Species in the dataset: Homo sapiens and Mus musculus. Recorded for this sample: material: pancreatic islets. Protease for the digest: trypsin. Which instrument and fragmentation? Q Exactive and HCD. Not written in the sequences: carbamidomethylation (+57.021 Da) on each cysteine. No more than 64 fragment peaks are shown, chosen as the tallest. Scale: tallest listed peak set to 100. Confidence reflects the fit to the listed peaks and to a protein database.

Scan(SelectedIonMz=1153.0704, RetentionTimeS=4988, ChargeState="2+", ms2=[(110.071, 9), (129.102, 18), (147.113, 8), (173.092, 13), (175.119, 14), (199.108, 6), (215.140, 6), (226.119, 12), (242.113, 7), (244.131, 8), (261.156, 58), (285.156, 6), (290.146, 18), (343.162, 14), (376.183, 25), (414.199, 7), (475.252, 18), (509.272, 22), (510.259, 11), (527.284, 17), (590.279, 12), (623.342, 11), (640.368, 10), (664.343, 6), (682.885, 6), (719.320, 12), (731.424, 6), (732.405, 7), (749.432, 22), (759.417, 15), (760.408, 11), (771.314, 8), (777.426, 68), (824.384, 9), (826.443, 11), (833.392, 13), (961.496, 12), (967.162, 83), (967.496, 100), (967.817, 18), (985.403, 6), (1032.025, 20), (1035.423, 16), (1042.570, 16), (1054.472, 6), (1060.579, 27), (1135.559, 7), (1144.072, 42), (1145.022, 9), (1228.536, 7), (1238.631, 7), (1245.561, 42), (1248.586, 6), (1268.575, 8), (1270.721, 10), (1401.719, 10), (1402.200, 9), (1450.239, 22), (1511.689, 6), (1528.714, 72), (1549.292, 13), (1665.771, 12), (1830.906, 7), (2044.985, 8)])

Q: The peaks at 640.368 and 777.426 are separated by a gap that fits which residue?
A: Spacing 137.058 -> histidine (H), residue mass 137.059.

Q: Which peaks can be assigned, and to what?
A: 147.113 [y1]; 261.156 [y2]; 376.183 [y3]; 475.252 [y4]; 590.279 [y5]; 719.320 [y6]; 1035.423 [y9]; 1245.561 [y11]; 1528.714 [y14]; 1665.771 [y15]; 833.392 [y15++]; 414.199 [b4]; 527.284 [b5]; 640.368 [b6]; 777.426 [b7]; 1060.579 [b10]; 1270.721 [b12]; 2044.985 [b19]; 129.102 [y1-H2O]; 244.131 [y2-NH3]; 1228.536 [y11-NH3]; 1511.689 [y14-NH3]; 824.384 [y15-H2O++]; 509.272 [b5-H2O]; 510.259 [b5-NH3]; 623.342 [b6-NH3]; 759.417 [b7-H2O]; 1042.570 [b10-H2O]; 215.140 [a2]; 749.432 [a7]; 1144.072 [precursor-H2O++]; 285.156 [internal IGN]; 110.071 [imm(H)]

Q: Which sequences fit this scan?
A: EIGNLLHPSVPISNDEDVDNK (0.99)

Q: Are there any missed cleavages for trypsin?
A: No site was missed.

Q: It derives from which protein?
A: Serine--tRNA ligase, cytoplasmic (SARS1, P49591, Homo sapiens), residues 134 to 154.

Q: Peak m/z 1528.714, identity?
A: Ion: y14. m/z: 1528.714. Corresponds to the last 14 residues (PSVPISNDEDVDNK), charge 1+.